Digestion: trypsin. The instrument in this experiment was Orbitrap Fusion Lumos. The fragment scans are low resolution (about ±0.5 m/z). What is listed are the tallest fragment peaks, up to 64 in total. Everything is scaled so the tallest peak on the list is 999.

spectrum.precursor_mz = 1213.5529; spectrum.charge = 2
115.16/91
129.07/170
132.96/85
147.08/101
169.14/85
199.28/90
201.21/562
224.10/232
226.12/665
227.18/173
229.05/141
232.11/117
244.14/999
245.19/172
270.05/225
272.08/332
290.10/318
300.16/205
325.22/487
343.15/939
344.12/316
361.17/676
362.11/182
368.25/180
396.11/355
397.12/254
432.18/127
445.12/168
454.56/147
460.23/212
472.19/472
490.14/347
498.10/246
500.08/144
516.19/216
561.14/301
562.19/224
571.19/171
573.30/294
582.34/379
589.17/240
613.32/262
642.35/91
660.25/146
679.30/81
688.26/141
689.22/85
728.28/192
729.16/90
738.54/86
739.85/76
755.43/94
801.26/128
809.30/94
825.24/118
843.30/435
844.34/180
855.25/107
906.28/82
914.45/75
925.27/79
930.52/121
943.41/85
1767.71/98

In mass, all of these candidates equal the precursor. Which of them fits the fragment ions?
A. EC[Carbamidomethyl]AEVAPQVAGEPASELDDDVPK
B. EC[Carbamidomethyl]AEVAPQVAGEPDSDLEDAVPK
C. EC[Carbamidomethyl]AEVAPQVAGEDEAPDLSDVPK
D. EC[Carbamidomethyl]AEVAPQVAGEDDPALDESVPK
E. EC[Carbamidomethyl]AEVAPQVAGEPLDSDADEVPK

A: EC[Carbamidomethyl]AEVAPQVAGEPASELDDDVPK. Matched ions (b and y): 12 for A, 8 for B, 8 for C, 8 for D and 9 for E.

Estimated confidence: 99%
Marked peaks: y1-18 = 129.07 | y1 = 147.08 | y2-18 = 226.12 | y2 = 244.14 | b2-18 = 272.08 | b2 = 290.10 | y3-18 = 325.22 | y3 = 343.15 | b3 = 361.17 | b3 M+1 = 362.11 | b4-18 = 472.19 | b4 = 490.14 | a5 = 561.14 | b5-18 = 571.19 | y5 = 573.30 | b5 = 589.17 | b6-18 = 642.35 | b6 = 660.25 | y6 = 688.26 | y7 = 801.26 | y8 = 930.52